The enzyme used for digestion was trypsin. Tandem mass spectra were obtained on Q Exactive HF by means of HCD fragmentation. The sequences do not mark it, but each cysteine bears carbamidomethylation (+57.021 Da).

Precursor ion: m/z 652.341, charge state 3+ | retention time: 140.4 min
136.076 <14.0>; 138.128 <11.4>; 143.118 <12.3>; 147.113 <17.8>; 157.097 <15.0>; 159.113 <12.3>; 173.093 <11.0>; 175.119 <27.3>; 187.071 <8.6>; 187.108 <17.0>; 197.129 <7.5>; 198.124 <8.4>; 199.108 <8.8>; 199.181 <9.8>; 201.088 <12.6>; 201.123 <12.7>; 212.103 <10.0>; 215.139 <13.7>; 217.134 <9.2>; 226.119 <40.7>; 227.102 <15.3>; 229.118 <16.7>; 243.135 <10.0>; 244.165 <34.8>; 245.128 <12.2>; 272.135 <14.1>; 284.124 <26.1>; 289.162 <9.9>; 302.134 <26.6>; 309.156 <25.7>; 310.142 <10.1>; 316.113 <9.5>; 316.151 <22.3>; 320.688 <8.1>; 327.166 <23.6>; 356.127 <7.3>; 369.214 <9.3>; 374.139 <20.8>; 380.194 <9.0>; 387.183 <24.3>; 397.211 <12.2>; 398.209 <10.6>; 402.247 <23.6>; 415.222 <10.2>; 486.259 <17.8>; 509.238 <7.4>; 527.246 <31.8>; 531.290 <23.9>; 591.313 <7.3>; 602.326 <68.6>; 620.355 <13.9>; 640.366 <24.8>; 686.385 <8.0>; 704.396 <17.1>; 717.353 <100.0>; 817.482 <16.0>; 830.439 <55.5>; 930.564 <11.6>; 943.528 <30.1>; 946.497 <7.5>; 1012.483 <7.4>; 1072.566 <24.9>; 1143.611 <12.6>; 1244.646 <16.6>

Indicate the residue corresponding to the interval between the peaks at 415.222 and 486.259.
A residue mass of 71.037, that of alanine (A), matches the observed gap of 71.037.

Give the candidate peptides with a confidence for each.
VSDLAPQTAELIDAEINR
Estimated confidence: 99%

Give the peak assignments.
175.119 = y(1), 289.162 = y(2), 402.247 = y(3), 531.290 = y(4), 602.326 = y(5), 717.353 = y(6), 830.439 = y(7), 943.528 = y(8), 1072.566 = y(9), 1143.611 = y(10), 1244.646 = y(11), 187.108 = b(2), 302.134 = b(3), 415.222 = b(4), 486.259 = b(5), 1012.483 = b(10), 272.135 = y(2)-NH3, 284.124 = b(3)-H2O, 397.211 = b(4)-H2O, 159.113 = a(2), 173.093 = internal TA, 187.071 = internal DA, 198.124 = internal PQ-CO, 201.088 = internal AE, 201.123 = internal DL-CO, 215.139 = internal EL-CO, 226.119 = internal PQ, 229.118 = internal DL, 243.135 = internal EL, 309.156 = internal PQT-H2O, 316.113 = internal DAE, 316.151 = internal SDL, 327.166 = internal PQT, 527.246 = internal PQTAE